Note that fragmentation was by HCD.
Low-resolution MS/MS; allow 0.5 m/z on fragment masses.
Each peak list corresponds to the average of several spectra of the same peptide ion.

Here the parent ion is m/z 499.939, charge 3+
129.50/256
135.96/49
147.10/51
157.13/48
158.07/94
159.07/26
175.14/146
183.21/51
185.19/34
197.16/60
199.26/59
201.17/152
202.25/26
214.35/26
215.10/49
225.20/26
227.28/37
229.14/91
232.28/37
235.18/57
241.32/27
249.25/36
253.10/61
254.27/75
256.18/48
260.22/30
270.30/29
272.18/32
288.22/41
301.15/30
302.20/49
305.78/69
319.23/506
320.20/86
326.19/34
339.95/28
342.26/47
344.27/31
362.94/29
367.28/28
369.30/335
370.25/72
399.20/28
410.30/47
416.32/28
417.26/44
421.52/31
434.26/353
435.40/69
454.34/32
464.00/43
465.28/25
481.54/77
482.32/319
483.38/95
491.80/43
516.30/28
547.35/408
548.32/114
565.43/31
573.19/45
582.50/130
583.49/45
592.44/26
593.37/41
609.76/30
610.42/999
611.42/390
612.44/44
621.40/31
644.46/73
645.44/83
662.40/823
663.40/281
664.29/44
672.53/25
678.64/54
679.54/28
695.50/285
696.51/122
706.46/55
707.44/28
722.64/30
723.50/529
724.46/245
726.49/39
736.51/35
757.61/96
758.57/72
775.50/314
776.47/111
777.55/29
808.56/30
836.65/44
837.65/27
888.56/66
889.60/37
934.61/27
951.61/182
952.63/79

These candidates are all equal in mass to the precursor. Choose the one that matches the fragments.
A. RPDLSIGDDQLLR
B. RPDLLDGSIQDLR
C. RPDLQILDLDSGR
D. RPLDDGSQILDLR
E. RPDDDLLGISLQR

RPDLQILDLDSGR, listed as C.

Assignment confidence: 99%
Peaks accounted for:
175.14	y1
232.28	y2
254.27	b2
319.23	y3
369.30	b3
370.25	b3 M+1
434.26	y4
435.40	y4 M+1
465.28	b4-NH3
482.32	b4
483.38	b4 M+1
547.35	y5
548.32	y5 M+1
565.43	y10(2+)
592.44	b5-H2O
593.37	b5-NH3
610.42	b5
611.42	b5 M+1
662.40	y6 or b12(2+)
695.50	a6
723.50	b6
724.46	b6 M+1
775.50	y7
776.47	y7 M+1
836.65	b7
837.65	b7 M+1
888.56	y8
889.60	y8 M+1
951.61	b8
952.63	b8 M+1